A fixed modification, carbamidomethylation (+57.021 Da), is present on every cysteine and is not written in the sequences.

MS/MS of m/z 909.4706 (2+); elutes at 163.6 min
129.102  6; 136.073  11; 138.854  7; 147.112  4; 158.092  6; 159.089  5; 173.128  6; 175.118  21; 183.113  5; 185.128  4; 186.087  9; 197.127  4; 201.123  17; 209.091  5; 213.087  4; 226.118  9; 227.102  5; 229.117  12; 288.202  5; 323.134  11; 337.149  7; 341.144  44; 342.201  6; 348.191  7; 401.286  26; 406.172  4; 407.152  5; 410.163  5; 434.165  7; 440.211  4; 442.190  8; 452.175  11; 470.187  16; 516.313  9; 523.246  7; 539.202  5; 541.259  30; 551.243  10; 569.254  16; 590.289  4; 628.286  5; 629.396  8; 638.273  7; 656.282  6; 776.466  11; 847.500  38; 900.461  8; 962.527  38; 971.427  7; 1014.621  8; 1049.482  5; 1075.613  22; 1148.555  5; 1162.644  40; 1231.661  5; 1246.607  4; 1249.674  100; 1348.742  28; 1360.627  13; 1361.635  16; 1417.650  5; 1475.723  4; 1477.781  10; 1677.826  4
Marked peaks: y1 +R at 175.12, y2 +I at 288.20, y3 +L at 401.29, y4 +D at 516.31, y5 +L at 629.40, y6 +F at 776.47, y7 +A at 847.50, y8 +D at 962.53, y9 +L at 1075.61, y10 +S at 1162.64, y11 +S at 1249.67, y12 +V at 1348.74, y13 +E at 1477.78, b2 +KN(-nh3) at 226.12, b3 +D at 341.14, b4 +E at 470.19, b5 +V at 569.25, b6 +S at 656.28, b9 +SLD at 971.43, b13 at 1417.65, y1-17 at 158.09, y11-18 at 1231.66, b2-17 at 209.09, b3-18 at 323.13, b4-18 at 452.18, b5-18 at 551.24, b6-18 at 638.27, a4 at 442.19, a5 at 541.26, parent-18^2 at 900.46, internal SL-28 at 173.13, internal SL-18 at 183.11, internal SL at 201.12, internal EV at 229.12, internal LDL at 342.20
Shortlist: {"KN(-nh3)DEVSSLDAFLDLIR": "70%"}

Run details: Species of origin: Mus musculus. Experimental condition: genotype: wild type. Proteolysis was carried out with trypsin. Data were collected with HCD fragmentation on Q Exactive Plus.